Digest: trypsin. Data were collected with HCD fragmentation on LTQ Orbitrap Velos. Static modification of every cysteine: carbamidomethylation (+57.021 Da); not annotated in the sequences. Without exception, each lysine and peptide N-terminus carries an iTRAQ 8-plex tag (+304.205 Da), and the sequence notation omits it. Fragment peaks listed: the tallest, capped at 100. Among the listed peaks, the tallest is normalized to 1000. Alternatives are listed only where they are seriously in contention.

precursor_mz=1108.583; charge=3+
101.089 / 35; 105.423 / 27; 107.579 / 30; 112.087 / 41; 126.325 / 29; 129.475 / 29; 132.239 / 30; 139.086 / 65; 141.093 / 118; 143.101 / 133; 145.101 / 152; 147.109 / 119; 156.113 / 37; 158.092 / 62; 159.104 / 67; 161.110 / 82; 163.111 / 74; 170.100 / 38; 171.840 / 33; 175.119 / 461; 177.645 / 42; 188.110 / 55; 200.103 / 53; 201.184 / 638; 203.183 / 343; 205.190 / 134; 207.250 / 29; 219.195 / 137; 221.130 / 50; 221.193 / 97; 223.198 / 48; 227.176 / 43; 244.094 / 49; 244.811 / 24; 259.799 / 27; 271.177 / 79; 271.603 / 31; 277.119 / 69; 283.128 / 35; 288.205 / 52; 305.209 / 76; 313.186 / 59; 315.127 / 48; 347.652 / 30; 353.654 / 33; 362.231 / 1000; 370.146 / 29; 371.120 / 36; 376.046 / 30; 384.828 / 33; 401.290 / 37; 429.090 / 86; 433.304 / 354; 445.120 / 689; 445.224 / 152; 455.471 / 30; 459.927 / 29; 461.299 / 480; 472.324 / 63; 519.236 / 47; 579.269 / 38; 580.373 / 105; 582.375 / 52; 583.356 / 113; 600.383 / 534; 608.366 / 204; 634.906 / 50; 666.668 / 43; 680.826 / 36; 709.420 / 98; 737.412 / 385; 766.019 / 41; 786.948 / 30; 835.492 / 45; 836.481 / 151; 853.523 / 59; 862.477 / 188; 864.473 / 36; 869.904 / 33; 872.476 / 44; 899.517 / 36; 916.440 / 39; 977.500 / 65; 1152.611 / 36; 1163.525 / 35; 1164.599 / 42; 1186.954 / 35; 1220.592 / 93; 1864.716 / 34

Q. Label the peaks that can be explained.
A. y1 (175.119), y2 (288.205), y3 (401.290), y4 (472.324), y5 (600.383), y7 (862.477), y8 (977.500), y11 (1220.592), b1 (362.231), b2 (461.299), b3 (608.366), b4 (737.412), b5 (836.481), b6++ (634.906), y1-NH3 (158.092), y2-NH3 (271.177), y5-NH3 (583.356), a2 (433.304), a3 (580.373), a4 (709.420), int. QA (200.103), int. LL (227.176), int. DQ (244.094), int. FE (277.119), int. QAL (313.186), int. DQA (315.127), Imm-R-NH3 (112.087), whole tag (305.209)

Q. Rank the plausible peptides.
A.
1. GVFEVKSTNGDTFLGGEDFDQALLR - 0.99

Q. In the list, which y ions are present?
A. y1, y2, y3, y4, y5, y7, y8 and y11.